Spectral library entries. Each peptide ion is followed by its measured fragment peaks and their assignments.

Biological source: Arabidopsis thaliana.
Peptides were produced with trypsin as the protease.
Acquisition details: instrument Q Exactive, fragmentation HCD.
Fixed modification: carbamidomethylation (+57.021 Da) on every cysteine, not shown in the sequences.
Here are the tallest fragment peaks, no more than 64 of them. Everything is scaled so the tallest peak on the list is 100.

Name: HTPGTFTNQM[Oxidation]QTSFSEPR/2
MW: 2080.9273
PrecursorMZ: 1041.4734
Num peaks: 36
120.08 4 Imm-F
166.10 34
167.09 5
175.12 6 y1
193.11 5
194.09 12
195.09 29
211.12 28 a2
221.10 6 b2-H2O
239.11 100 b2
255.15 15 y2-NH3
256.13 7 internal TPG
272.17 86 y2
401.21 6 y3
434.28 4
488.25 7 y4
635.31 7 y5
722.35 21 y6
823.39 13 y7
881.42 5
881.92 6
890.42 21 y16-CH4SO++
914.41 5
922.42 17 y16++
940.94 6
951.45 8 y8
991.96 6
1000.47 34
1032.47 7 precursor-H2O++
1034.49 17 y9-CH4SO
1098.48 5 y9
1162.54 5 y10-CH4SO
1276.59 7 y11-CH4SO
1377.64 18 y12-CH4SO
1779.84 54 y16-CH4SO
1843.81 22 y16
Confidence in the match: 0.99